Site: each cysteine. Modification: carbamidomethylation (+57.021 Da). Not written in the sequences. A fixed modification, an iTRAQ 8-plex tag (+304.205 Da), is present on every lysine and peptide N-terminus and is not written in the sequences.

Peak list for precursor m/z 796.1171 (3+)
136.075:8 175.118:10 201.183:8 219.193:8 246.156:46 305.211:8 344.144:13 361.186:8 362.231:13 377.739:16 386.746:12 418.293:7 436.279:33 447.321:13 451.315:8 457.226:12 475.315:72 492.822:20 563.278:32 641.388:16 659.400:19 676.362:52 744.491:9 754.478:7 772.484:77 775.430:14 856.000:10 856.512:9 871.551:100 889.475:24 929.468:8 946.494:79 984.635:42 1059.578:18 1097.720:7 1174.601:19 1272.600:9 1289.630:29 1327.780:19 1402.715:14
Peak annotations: 175.12 (y1); 246.16 (y2); 305.21 (cleaved tag); 344.14 (internal-LDD); 361.19 (y3); 362.23 (b1); 447.32 (a2); 457.23 (internal-LLDD); 475.32 (b2); 563.28 (y5); 641.39 (b4-H2O); 659.40 (b4); 676.36 (y6); 744.49 (a5); 754.48 (b5-H2O); 772.48 (b5); 775.43 (y7); 871.55 (b6); 889.48 (y8); 929.47 (y9-NH3); 946.49 (y9); 984.64 (b7); 1059.58 (y10); 1097.72 (b8); 1174.60 (y11); 1272.60 (y12-NH3); 1289.63 (y12); 1327.78 (b10); 1402.72 (y13)
Ranking: {"GIPSLVLLDDLGNVITTDAR": "99%"}
PTMs: only the fixed ones
Elemental formula: C98[13C]7H180N27[15N]O34
Calculated mass: 2385.3422 Da
Protein match: Thioredoxin-like fold domain-containing protein (PHATRDRAFT_7528, B7FSI8)
Residues: 86-105
Protein's organism: Phaeodactylum tricornutum
Measured neutral mass: 2385.329 Da

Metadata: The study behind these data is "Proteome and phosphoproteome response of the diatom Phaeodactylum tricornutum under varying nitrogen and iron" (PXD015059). Taxon: Phaeodactylum tricornutum. The proteins had been digested by trypsin. MS used: LTQ Orbitrap Velos.